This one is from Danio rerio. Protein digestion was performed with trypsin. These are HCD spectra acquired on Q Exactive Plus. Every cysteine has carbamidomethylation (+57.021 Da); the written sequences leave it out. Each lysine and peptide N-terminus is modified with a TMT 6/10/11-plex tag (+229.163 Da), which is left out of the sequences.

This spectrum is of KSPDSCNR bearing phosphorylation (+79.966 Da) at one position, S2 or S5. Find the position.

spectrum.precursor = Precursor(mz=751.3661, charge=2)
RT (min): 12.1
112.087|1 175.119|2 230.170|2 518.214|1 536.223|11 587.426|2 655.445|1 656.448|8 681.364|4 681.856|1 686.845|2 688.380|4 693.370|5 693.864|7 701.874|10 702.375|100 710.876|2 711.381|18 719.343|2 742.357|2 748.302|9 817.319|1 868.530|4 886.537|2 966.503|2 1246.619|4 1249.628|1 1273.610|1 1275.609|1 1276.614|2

y4 at 536.223, y6 at 748.302 and b4 at 966.503 can be matched with the modification on S2, but not with it on S5. The location is S2: KS[Phospho]PDSCNR.

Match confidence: near certain, 98%
Assignments: 175.12 y1 +R, 536.22 y4 +SCN, 748.30 y6 +PD, 587.43 b1 +K, 966.50 b4 +S[Phospho]PD, 518.21 y4-H2O, 817.32 y7-H3PO4, 656.45 b2-H3PO4, 868.53 b4-H3PO4, 702.38 p-H3PO4++, 742.36 p-H2O++, 112.09 immonium R-NH3, 230.17 cleaved tag